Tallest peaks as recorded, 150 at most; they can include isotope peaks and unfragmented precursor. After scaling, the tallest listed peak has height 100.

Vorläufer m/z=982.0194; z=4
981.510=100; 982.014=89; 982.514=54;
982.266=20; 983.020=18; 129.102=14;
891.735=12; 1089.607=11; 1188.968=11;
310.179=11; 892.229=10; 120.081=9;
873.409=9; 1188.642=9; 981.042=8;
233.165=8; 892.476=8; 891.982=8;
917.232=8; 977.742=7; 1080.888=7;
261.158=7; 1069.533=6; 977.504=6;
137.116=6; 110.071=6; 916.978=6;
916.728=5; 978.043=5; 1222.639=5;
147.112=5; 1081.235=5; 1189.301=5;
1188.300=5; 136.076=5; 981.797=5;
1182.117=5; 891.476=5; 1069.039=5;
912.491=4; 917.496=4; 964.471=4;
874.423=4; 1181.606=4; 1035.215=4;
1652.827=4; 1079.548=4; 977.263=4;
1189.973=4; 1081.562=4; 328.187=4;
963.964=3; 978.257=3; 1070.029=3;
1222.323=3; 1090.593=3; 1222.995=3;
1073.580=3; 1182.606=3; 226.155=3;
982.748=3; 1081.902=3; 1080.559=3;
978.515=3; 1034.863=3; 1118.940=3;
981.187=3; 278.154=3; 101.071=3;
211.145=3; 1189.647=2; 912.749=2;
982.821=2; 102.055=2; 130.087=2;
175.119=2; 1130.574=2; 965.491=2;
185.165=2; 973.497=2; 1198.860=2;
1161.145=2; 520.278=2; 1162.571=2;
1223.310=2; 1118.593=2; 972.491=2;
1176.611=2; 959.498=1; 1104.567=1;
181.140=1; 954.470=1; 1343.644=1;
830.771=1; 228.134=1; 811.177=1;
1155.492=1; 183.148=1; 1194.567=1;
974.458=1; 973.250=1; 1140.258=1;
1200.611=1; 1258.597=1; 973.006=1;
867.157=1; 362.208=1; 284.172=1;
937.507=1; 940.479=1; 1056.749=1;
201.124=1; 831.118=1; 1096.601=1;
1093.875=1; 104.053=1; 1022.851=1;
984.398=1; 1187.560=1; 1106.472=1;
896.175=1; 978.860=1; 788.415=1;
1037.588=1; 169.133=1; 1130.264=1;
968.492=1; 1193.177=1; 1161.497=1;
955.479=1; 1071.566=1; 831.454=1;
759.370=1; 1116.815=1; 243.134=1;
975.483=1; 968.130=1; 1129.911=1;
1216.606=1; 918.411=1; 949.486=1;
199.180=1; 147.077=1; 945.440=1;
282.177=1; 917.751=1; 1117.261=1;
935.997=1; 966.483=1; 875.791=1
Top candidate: IFTPLLHQ[+0.9840]IELEKPKPIPYIYGSRGPTEADELMK (tentative, 45%); or IFTPLLHQIELEKPKPIPYIYGSRGPTEADELMK as its M+1 isotope (tentative, 40%)
The 1 Da shift has two readings: isotope or deamidation.
Organism: Homo sapiens
Measured neutral mass: 3924.048 Da
Peak labels (top candidate): 147.112 -> y1, 278.154 -> y2, 520.278 -> y4, 963.964 -> y17(2+), 1069.039 -> y19(2+), 1181.606 -> y21(2+), 830.771 -> y22(3+), 1035.215 -> y27(3+), 1080.888 -> y28(3+), 1118.593 -> y29(3+), 1222.323 -> y32(3+), 261.158 -> b2, 362.208 -> b3, 129.102 -> y1-H2O, 130.087 -> y1-NH3, 918.411 -> y8-H2O, 1176.611 -> b10-NH3, 233.165 -> a2, 977.504 -> parent-H2O(4+), 102.055 -> immonium E, 104.053 -> immonium M, 110.071 -> immonium H, 120.081 -> immonium F, 136.076 -> immonium Y, 964.471 -> y17(2+) M+1, 1069.533 -> y19(2+) M+1, 1070.029 -> y19(2+) M+2, 1182.117 -> y21(2+) M+1

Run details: Species sampled: Homo sapiens. Proteins were digested with trypsin. Fragmentation used: HCD.